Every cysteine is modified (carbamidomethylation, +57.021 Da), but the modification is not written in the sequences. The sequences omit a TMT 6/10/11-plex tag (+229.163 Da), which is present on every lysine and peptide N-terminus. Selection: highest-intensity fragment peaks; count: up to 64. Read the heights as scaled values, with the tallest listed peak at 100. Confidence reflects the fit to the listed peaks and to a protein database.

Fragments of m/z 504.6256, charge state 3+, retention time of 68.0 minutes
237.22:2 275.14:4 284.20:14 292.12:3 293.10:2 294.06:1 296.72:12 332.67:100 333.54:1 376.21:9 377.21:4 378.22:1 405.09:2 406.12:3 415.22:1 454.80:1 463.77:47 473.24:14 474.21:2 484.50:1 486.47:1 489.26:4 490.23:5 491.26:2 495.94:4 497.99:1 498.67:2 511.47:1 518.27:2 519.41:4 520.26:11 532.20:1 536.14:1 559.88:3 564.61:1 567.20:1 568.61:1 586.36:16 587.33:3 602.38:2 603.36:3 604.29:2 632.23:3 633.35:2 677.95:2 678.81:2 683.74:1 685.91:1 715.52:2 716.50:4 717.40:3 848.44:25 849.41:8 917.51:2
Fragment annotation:
m/z 376.21: y1 +K
m/z 473.24: y2 +P
m/z 237.22: y2^2
m/z 586.36: y3 +I
m/z 848.44: y5 +FD
m/z 275.14: b2^2 +YR
m/z 332.67: b3^2 +N[Deamidated]
m/z 406.12: b4^2 +F
m/z 463.77: b5^2 +D
m/z 520.26: b6^2 +I
m/z 474.21: y2 13C
m/z 587.33: y3 13C
m/z 849.41: y5 13C
Matches:
* YRN[Deamidated]FDIPK - 98%
PTMs: deamidation on N3
Elemental formula: C65[13C]8H112N14[15N]2O18
Explained intensity: 69%
Backbone bonds with an ion: 6 of 7
Source protein: Chloride intracellular channel protein 4 (CLIC4, Q9Y696)
Species: Homo sapiens
Residues whose order the peaks leave open: Y1-R2

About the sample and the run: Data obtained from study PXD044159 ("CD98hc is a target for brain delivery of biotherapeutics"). The sample is from Homo sapiens. Protease: trypsin. Instrument: Orbitrap Fusion (fragmentation by CID). Fragment m/z values are accurate only to about 0.5.